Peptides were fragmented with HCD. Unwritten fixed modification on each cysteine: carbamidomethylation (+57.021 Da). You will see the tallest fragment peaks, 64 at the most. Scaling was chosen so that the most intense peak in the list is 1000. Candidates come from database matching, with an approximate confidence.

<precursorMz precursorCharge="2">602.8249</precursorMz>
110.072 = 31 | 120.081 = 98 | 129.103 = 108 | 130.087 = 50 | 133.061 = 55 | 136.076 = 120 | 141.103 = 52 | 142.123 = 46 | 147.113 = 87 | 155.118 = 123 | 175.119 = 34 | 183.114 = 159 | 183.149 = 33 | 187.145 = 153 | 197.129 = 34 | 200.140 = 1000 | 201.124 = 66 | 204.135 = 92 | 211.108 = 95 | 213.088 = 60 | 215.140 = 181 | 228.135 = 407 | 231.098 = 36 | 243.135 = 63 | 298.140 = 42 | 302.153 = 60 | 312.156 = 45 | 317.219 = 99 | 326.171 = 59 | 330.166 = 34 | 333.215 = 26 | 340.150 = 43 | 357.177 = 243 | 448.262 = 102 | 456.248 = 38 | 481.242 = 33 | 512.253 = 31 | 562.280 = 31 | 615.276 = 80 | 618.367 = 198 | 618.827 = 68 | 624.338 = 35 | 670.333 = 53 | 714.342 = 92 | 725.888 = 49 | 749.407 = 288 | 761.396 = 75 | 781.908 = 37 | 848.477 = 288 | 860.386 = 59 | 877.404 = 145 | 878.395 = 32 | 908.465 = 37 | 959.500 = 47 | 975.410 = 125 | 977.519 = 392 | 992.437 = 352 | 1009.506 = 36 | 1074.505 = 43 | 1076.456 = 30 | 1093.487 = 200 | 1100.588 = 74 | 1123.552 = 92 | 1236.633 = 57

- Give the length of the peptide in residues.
  Peptide length = 11 residues.

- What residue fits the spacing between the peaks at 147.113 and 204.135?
  The step is 57.022; glycine (G) has residue mass 57.021 and matches it.

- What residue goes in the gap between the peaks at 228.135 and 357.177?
  Observed difference: 129.042. Matching residue: glutamate (E). Residue mass: 129.043.

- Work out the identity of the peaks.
  129.10: y1-H2O, 130.09: y1-NH3, 147.11: y1, 200.14: a2, 204.14: y2, 211.11: b2-NH3, 215.14: internal LE-CO, 228.14: b2, 243.14: internal LE, 302.15: internal MGL, 317.22: y3, 340.15: b3-NH3, 357.18: b3, 448.26: y4, 456.25: b4, 618.37: y6, 749.41: y7, 848.48: y8, 959.50: y9-H2O, 977.52: y9

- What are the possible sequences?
  1) NLEVMGLMLGK (confidence 99%)

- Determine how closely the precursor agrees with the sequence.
  Error -0.3 ppm vs. calculated m/z 602.8251.